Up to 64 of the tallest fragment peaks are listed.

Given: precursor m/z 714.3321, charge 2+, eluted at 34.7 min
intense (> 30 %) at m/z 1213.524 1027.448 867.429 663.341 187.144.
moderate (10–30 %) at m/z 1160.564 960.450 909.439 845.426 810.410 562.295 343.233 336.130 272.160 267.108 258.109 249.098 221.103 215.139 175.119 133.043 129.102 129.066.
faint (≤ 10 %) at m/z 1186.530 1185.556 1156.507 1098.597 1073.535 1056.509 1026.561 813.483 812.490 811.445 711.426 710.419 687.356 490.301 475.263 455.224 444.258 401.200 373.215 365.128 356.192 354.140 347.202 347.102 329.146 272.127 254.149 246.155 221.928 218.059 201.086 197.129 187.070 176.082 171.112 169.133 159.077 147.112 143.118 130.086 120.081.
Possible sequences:
* TLGEC[+57.0215]GFTSQTAR (confident)
PTMs: carbamidomethylation on C5; Molecular formula: C58H94N18O22S; Matched intensity: 50%; Protein match: Elongin-B (Elob, P62869); Protein positions: 56-68; Species: Mus musculus; Neutral mass: 1426.650 Da
Interpreted peaks: y1 = 175.119, y2 = 246.155, y3 = 347.202, y4 = 475.263, y5 = 562.295, y6 = 663.341, y7 = 810.410, y8 = 867.429, y10 = 1156.507, y11 = 1213.524, b2 = 215.139, b3 = 272.160, b4 = 401.200, b2-H2O = 197.129, b3-H2O = 254.149, a2 = 187.144, int LG-CO = 143.118, int GE-CO = 159.077, int LG = 171.112, int GE = 187.070, int C[+57.0215]G = 218.059, int GEC[+57.0215] = 347.102, int C[+57.0215]GF = 365.128, imm. F = 120.081, imm. C(cam) = 133.043

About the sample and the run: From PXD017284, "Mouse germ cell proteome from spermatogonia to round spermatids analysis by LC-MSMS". The sample comes from Mus musculus. Conditions of this sample: material: male germ cells; time: round spermatids; fraction: fraction 1. The protease used was trypsin. These are HCD spectra acquired on Q Exactive HF.